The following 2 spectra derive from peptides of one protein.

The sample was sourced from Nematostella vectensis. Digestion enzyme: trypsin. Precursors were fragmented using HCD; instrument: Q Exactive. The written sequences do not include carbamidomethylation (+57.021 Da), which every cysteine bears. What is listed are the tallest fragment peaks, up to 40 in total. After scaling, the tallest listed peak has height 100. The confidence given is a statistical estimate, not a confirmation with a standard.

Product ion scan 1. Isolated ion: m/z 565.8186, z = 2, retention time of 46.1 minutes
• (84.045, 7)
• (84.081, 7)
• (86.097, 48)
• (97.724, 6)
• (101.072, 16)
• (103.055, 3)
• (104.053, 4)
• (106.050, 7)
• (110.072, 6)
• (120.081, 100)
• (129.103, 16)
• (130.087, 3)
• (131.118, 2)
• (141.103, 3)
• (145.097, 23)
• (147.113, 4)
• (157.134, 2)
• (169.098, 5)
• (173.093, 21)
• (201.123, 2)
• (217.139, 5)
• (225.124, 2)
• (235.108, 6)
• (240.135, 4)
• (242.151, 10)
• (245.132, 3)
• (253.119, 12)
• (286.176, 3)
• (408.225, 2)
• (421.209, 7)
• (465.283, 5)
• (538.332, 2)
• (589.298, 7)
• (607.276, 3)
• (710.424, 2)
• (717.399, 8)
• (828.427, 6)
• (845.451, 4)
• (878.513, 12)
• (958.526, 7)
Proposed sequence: TAIQKPAPAFS
Conf.: confident, 99%
Assigned peaks:
84.05,immonium Q-NH3
84.08,immonium K-NH3
86.10,immonium L/I
101.07,immonium Q
106.05,y1
120.08,immonium F
141.10,int(PA-CO)
145.10,a2
169.10,int(PA)
173.09,b2
235.11,y2-H2O
240.14,int(APA)
242.15,int(IQ)
253.12,y2
286.18,b3
421.21,y4
589.30,y6
710.42,b7
717.40,y7
828.43,y8-NH3
845.45,y8
878.51,b9
958.53,y9

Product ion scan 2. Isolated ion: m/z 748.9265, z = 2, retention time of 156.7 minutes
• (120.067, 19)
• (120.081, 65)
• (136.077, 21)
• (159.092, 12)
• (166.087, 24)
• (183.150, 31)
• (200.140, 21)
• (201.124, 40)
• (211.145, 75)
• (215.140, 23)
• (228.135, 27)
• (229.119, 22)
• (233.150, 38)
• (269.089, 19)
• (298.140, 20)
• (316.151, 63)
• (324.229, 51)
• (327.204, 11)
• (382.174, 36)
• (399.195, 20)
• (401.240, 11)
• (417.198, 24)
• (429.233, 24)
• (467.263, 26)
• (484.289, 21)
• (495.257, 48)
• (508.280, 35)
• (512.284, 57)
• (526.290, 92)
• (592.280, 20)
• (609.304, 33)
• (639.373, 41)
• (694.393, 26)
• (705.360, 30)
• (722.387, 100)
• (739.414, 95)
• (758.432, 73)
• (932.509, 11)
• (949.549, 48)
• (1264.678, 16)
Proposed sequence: GGIGNINIPILSDLT
Conf.: confident, 99%
Assigned peaks:
120.07,y1
183.15,int(IP-CO)
200.14,a3
201.12,int(LS)
211.15,int(IP)
215.14,y2-H2O
228.14,b3
229.12,int(DL)
233.15,y2
298.14,int(LSD-H2O)
316.15,int(LSD)
324.23,int(IPI)
382.17,b5-NH3
399.20,b5
417.20,y4-H2O
429.23,int(ILSD)
484.29,a6
495.26,b6-NH3
512.28,b6
526.29,int(PILSD)
609.30,b7-NH3
639.37,int(PILSDL)
722.39,b8-NH3
739.41,b8
758.43,y7
949.55,b10

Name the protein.
thioredoxin-dependent peroxiredoxin (NEMVEDRAFT_v1g198315, A7RK73).

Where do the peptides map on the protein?
TAIQKPAPAFS (4-14), GGIGNINIPILSDLT (93-107).

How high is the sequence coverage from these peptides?
26 of 196 residues; coverage 13%.